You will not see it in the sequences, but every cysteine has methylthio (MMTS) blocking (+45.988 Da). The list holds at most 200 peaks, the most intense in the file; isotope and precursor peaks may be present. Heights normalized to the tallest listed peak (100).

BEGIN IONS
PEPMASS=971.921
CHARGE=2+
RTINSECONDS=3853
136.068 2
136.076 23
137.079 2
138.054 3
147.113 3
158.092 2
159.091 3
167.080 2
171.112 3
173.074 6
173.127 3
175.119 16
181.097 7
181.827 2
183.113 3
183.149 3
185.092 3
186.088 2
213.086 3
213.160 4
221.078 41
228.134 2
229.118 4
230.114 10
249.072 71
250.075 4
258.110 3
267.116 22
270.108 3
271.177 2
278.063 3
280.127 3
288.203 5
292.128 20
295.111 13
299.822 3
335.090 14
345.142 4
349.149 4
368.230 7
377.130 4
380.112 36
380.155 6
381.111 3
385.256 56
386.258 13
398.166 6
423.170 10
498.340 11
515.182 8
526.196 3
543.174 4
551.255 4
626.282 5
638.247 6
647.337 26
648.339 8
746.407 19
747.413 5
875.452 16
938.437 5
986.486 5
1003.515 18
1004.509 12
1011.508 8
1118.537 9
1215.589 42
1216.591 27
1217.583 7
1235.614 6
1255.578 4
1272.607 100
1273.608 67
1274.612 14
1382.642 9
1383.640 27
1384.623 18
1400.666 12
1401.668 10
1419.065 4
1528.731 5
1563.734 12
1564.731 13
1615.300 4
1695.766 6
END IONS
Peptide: CVMYQGPDQEVCLPLR (prob. 99%)
PTMs: only the fixed ones
Elemental formula: C81H131N21O24S5
Theoretical neutral mass: 1941.8279 Da
Matched intensity: 83%
Cleavages seen: 14 of 15
Protein: NADH dehydrogenase [ubiquinone] 1 beta subcomplex subunit 10 (LOC108253180, A0A3Q0J698)
Taxon: Diaphorina citri
Measured neutral mass: 1941.827 Da
Ions assigned:
- 136.076: imm. Y
- 137.079: imm. Y+i
- 158.092: y1-NH3
- 175.119: y1
- 185.092: internal PD-CO
- 186.088: internal QG
- 213.086: internal PD
- 221.078: a2
- 229.118: internal EV
- 230.114: internal QE-CO
- 249.072: b2
- 250.075: b2+i
- 258.110: internal QE
- 267.116: internal MY-CO
- 270.108: internal GPD
- 271.177: y2-NH3
- 288.203: y2
- 292.128: internal YQ
- 295.111: internal MY
- 349.149: internal YQG
- 368.230: y3-NH3
- 380.112: b3
- 385.256: y3
- 386.258: y3+i
- 398.166: internal QGPD
- 423.170: internal MYQ
- 498.340: y4
- 515.182: a4
- 543.174: b4
- 551.255: y9-NH3²⁺
- 647.337: y5
- 648.339: y5+i
- 746.407: y6
- 747.413: y6+i
- 875.452: y7
- 986.486: y8-NH3
- 1003.515: y8
- 1118.537: y9
- 1215.589: y10
- 1216.591: y10+i
- 1255.578: y11-NH3
- 1272.607: y11
- 1273.608: y11+i
- 1274.612: y11+2i
- 1382.642: y12-H2O
- 1383.640: y12-NH3
- 1400.666: y12
- 1401.668: y12+i
- 1563.734: y13
- 1564.731: y13+i

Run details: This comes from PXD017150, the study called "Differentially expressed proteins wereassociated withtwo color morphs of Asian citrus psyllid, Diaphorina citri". The sample was prepared from Diaphorina citri. Protease for the digest: trypsin. The experiment used Q Exactive as its mass spectrometer.